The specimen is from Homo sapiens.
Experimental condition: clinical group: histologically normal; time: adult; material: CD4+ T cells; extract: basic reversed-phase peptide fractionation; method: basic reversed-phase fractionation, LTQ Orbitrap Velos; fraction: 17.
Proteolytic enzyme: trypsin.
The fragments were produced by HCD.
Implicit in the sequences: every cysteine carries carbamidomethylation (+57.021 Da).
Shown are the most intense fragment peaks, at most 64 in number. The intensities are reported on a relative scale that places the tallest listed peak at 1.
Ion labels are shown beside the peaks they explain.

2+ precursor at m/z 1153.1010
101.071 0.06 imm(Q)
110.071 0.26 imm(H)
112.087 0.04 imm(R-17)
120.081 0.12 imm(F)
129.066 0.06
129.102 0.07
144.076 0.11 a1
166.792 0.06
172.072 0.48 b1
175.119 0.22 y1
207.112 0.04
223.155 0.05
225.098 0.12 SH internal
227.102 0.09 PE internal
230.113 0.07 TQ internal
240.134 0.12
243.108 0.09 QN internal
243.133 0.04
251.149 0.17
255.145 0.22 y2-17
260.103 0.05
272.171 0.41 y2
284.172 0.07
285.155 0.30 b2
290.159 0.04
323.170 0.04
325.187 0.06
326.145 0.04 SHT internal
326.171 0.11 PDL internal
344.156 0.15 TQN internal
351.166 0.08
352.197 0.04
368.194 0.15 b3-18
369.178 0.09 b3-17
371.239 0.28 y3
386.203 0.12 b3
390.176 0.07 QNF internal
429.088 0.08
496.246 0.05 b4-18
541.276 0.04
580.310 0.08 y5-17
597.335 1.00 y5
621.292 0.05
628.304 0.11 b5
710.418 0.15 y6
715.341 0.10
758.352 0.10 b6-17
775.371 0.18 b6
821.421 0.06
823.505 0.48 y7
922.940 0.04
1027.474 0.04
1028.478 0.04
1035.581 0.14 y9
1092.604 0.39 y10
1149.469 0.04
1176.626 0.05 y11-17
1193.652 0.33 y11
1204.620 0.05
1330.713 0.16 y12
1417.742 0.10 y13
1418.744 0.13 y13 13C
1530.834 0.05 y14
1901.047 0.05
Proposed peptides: {"[Carbamyl]-QLTQNFLSHTGPDLIPEVPR": "99%"}
Precursor mass error: +0.5 ppm
Explained intensity: 82%
Backbone bonds with an ion: 16 of 19
Protein match: G protein-coupled receptor kinase 6 (GRK6, P43250)
Location: 104-123
Protein's organism: Homo sapiens